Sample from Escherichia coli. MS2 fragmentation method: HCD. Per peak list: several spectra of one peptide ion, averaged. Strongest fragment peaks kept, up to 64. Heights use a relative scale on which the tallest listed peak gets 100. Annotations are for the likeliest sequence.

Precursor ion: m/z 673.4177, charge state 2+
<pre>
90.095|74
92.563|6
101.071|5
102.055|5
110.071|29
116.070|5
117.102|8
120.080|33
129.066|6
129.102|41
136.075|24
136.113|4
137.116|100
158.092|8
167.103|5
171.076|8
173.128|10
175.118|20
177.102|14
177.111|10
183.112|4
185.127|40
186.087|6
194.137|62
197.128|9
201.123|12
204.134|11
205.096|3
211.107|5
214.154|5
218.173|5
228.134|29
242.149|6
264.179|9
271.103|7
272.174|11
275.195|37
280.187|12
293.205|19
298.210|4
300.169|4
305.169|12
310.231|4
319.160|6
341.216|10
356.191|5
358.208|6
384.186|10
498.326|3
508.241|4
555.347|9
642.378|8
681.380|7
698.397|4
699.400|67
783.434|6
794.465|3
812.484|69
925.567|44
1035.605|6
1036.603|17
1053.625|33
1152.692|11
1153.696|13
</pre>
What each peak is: 185.127 (y1 +R[Label:13C(6)15N(4)]), 298.210 (y2 +L), 498.326 (y4 +SI), 555.347 (y5 +G), 642.378 (y6 +S), 699.400 (y7 +G), 812.484 (y8 +L), 925.567 (y9 +L), 1053.625 (y10 +Q), 1152.692 (y11 +V), 194.137 (b2 +GK[Label:13C(6)15N(2)]), 293.205 (b3 +V), 1035.605 (y10-H2O), 1036.603 (y10-NH3), 177.111 (b2-NH3), 275.195 (b3-H2O), 173.128 (internal SI-CO), 183.112 (internal SI-H2O), 201.123 (internal SI), 214.154 (internal QL-CO), 228.134 (internal VQ), 242.149 (internal QL), 341.216 (internal VQL), 101.071 (imm(Q)), 1153.696 (y11 iso1)
Best match: GK[Label:13C(6)15N(2)]VQLLGSGSILR[Label:13C(6)15N(4)]
Certainty: 99%
Modified residues: a heavy SILAC label on K2 and a heavy SILAC label on R13
Share of listed intensity explained: 50%
Backbone bonds with an ion: 10 of 12
Protein's organism: Escherichia coli